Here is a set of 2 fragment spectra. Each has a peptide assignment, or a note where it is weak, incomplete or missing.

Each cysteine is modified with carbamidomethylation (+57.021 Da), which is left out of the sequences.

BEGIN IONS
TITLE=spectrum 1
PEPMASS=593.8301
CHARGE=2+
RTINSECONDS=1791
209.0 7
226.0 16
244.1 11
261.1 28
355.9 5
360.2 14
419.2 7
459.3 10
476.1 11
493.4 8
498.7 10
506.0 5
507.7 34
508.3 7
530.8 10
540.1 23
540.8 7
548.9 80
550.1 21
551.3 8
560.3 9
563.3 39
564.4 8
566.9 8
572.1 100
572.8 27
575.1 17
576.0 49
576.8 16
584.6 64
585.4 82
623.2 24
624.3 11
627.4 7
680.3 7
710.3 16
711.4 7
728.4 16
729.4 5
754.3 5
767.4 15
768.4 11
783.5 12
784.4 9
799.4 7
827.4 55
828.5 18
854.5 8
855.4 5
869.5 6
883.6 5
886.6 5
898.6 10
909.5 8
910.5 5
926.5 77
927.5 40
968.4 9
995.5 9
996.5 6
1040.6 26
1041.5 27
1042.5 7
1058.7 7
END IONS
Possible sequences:
* [+43.0058]-EQARVTVVNK	75%
What each peak is:
- 261.1: y2 +NK
- 360.2: y3 +V
- 459.3: y4 +V
- 560.3: y5 +T
- 886.6: y8 +ARV
- 507.7: y9^2 +Q
- 627.4: b5
- 728.4: b6 +T
- 827.4: b7 +V
- 926.5: b8 +V
- 1040.6: b9 +N
- 244.1: y2-NH3
- 869.5: y8-NH3
- 710.3: b6-H2O
- 909.5: b8-NH3
- 799.4: a7
- 584.6: prec-H2O^2
- 729.4: b6+i
- 828.5: b7+i
- 910.5: b8-NH3+i
- 927.5: b8+i

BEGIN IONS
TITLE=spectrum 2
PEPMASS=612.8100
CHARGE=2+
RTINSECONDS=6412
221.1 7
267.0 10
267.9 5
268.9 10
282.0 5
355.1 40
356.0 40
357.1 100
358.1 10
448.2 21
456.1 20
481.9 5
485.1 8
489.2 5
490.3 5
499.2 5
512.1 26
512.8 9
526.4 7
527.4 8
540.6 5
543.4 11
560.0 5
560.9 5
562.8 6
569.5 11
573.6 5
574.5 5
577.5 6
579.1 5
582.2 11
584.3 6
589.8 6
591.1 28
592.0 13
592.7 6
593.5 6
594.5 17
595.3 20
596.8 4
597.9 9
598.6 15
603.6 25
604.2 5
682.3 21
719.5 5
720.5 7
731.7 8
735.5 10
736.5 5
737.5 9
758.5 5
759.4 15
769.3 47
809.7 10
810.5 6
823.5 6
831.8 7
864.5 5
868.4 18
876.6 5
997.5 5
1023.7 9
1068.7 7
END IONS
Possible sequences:
* [+43.0058]-IAEVSSFSVDK	90%
What each peak is:
- 448.2: y4
- 595.3: y5 +F
- 682.3: y6 +S
- 769.3: y7 +S
- 868.4: y8 +V
- 997.5: y9 +E
- 499.2: y9^2
- 357.1: b3 +[+43.0058]-IAE
- 456.1: b4 +V
- 543.4: b5 +S
- 864.5: b8 +SFS
- 759.4: b7-H2O
- 358.1: b3+i

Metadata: Species of origin: Bacillus subtilis subsp. subtilis str. 168. Sample conditions: strain: 168 trp+; material: cells; extract: Lys-C digest; method: LTQ Orbitrap Elite, CID. Frag. method: CID. Fragment m/z values are accurate only to about 0.5.